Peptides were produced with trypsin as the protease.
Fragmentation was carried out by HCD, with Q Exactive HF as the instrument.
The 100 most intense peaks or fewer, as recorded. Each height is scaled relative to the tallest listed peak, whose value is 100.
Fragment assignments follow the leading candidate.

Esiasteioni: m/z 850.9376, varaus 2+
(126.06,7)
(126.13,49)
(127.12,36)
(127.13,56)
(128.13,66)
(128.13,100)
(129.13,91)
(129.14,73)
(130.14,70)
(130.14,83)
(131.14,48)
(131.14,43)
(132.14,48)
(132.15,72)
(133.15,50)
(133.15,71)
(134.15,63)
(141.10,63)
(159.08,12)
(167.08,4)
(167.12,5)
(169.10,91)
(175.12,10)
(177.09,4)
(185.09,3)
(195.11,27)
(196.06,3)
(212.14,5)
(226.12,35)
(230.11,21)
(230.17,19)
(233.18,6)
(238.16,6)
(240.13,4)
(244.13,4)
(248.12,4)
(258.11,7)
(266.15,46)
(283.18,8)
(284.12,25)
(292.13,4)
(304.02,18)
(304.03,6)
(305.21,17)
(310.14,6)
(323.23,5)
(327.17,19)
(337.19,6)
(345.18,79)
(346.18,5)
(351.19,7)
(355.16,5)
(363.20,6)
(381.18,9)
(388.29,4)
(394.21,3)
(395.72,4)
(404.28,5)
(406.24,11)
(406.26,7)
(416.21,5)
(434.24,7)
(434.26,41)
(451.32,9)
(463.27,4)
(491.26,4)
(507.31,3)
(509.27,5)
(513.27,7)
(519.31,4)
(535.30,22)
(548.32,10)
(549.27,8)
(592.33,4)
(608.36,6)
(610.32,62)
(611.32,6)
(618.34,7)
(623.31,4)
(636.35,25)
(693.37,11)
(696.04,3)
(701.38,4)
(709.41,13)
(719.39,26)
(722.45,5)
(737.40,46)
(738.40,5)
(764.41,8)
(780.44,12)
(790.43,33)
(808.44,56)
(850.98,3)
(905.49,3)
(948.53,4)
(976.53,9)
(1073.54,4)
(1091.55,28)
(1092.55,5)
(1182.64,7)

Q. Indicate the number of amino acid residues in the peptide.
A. 15 residues in total.

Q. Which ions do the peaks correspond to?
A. 128.13 = reporter ion, 169.10 = AP internal, 129.13 = reporter ion, 130.14 = reporter ion, 345.18 = y4+, 129.14 = reporter ion, 132.15 = reporter ion, 133.15 = reporter ion, 130.14 = reporter ion, 128.13 = reporter ion, 141.10 = AP-CO internal, 134.15 = reporter ion, 610.32 = y7+, 808.44 = b5+, 127.13 = reporter ion, 133.15 = reporter ion, 126.13 = reporter ion, 132.14 = reporter ion, 131.14 = reporter ion, 266.15 = PPA internal, 737.40 = b4+, 131.14 = reporter ion, 434.26 = b1+, 127.12 = reporter ion, 226.12 = PAG internal, 790.43 = b5-H2O+, 1091.55 = b8+, 195.11 = PP internal, 719.39 = b4-H2O+, 636.35 = b3+, 284.12 = PAD internal, 535.30 = b2+, 230.11 = y3-H2O+, 327.17 = y4-H2O+, 305.21 = intact tag, 709.41 = a4+, 159.08 = y2-H2O+, 780.44 = a5+, 381.18 = PADP internal, 976.53 = b7+, 549.27 = PADPPA internal, 513.27 = y6+, 618.34 = b3-H2O+, 434.24 = PPAPA internal, 406.26 = a1+, 363.20 = PPAP internal, 611.32 = y7+ M+1, 310.14 = DPP internal, 608.36 = a3+, 337.19 = PAPA internal, 738.40 = b4+ M+1, 416.21 = y5+, 167.12 = PP-CO internal, 1092.55 = b8+ M+1, 346.18 = y4+ M+1, 355.16 = APAD internal, 491.26 = PPAPAG internal, 248.12 = y3+, 1073.54 = b8-H2O+, 177.09 = y2+, 240.13 = APA internal, 948.53 = a7+, 394.21 = PAPAG internal, 905.49 = b6+, 507.31 = a2+

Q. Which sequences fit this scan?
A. [TMTpro]-ETTTAPADPPAPAGT
Assignment confidence: firm, 99%

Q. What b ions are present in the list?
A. b1, b2, b3, b4, b5, b6, b7 and b8.

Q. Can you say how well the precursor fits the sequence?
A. The m/z should be 850.9367 in theory, so the error is +1.0 ppm.

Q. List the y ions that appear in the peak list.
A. y2, y3, y4, y5, y6 and y7.